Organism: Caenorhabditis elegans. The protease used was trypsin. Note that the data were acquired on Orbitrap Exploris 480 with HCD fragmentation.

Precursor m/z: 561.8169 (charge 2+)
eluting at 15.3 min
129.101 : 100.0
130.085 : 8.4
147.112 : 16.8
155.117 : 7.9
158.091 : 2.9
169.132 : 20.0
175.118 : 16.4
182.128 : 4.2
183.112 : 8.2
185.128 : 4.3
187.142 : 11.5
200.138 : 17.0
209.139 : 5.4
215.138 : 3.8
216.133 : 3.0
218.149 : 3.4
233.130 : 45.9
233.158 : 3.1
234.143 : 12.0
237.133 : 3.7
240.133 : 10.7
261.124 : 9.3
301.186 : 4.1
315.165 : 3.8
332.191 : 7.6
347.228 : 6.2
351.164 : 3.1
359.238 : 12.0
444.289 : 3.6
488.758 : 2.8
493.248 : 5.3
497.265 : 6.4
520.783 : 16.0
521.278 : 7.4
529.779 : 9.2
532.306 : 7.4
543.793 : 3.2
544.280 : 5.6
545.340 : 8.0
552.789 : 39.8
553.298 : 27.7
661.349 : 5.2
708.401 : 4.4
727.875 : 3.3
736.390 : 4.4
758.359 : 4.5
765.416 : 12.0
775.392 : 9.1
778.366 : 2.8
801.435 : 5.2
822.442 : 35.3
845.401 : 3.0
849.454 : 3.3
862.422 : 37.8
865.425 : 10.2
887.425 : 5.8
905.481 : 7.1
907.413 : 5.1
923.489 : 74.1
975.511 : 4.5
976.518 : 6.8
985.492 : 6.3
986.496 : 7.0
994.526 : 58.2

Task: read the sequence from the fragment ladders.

Precursor at m/z 561.8169 and 2+, hence neutral mass 1121.619 Da.

For the y series, read from the C-terminus and start from water plus a proton (19.018):
y1 175.118: +156.100 = R
y? 444.289: +269.171 = a mass that would fit L/I + R
y? 545.340: +101.051 = T
y? 708.401: +163.061 = Y
y? 765.416: +57.015 = G
y? 822.442: +57.026 = G
y? 923.489: +101.047 = T
y? 994.526: +71.037 = A
Delta mass, final y ion to intact peptide (MH+): 128.10 = K

Starting from a proton (1.007), the b series reads from the N-terminus:
b2 200.138: +199.131 = a mass that would fit A + K
b3 301.186: +101.048 = T

From these steps alone: KATGGYT<gap 269.171>R.

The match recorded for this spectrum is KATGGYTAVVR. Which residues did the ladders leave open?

269.171 Da is AVV, whose residues add up to 269.174.
The whole peptide comes to 1121.619 Da, against 1121.619 measured.

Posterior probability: 99%
What each peak is: y9 = 923.489, y10 = 994.526, y8 = 822.442, p-NH3++ = 553.298, b2 = 200.138, y1 = 175.118, y7 = 765.416, b2-NH3 = 183.112, y5 = 545.340, y9-H2O = 905.481, y10-H2O = 976.518, y6 = 708.401, b2-H2O = 182.128, b3 = 301.186, y4 = 444.289, y1-NH3 = 158.091, y10-H2O++ = 488.758